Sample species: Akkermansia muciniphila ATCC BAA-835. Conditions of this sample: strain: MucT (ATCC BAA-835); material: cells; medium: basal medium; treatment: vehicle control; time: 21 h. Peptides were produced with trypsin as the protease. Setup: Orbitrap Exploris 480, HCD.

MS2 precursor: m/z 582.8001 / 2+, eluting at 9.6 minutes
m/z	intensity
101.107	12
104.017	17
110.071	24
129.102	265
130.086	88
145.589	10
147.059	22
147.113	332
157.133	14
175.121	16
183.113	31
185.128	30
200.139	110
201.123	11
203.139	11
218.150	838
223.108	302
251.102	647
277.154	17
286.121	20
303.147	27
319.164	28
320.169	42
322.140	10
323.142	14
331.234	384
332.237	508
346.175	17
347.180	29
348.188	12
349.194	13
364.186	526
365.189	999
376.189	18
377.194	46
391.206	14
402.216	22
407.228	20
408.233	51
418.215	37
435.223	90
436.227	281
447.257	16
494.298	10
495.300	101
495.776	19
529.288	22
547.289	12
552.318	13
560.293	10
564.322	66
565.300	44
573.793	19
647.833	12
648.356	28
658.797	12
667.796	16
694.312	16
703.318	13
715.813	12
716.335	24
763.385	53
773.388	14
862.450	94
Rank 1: C[Propionamide]KVDGTLTEK
Match confidence: medium
Observed mass: 1163.586 Da
Peak labels:
101.107	12	imm K
104.017	17	unknown
110.071	24	unknown
129.102	265	y1-18
130.086	88	y1-17
145.589	10	unknown
147.059	22	a1
147.113	332	y1
157.133	14	unknown
175.121	16	unknown
183.113	31	unknown
185.128	30	unknown
200.139	110	unknown
201.123	11	unknown
203.139	11	unknown
218.150	838	unknown
223.108	302	unknown
251.102	647	unknown
277.154	17	unknown
286.121	20	b2-17
303.147	27	b2
319.164	28	unknown
320.169	42	unknown
322.140	10	unknown
323.142	14	unknown
331.234	384	unknown
332.237	508	unknown
346.175	17	unknown
347.180	29	unknown
348.188	12	unknown
349.194	13	unknown
364.186	526	unknown
365.189	999	unknown
376.189	18	unknown
377.194	46	unknown
391.206	14	unknown
402.216	22	b3
407.228	20	unknown
408.233	51	unknown
418.215	37	unknown
435.223	90	unknown
436.227	281	unknown
447.257	16	unknown
494.298	10	unknown
495.300	101	unknown
495.776	19	y9^2
529.288	22	unknown
547.289	12	unknown
552.318	13	unknown
560.293	10	unknown
564.322	66	unknown
565.300	44	unknown
573.793	19	precursor-18^2
647.833	12	unknown
648.356	28	y6
658.797	12	unknown
667.796	16	unknown
694.312	16	unknown
703.318	13	unknown
715.813	12	unknown
716.335	24	unknown
763.385	53	y7
773.388	14	unknown
862.450	94	y8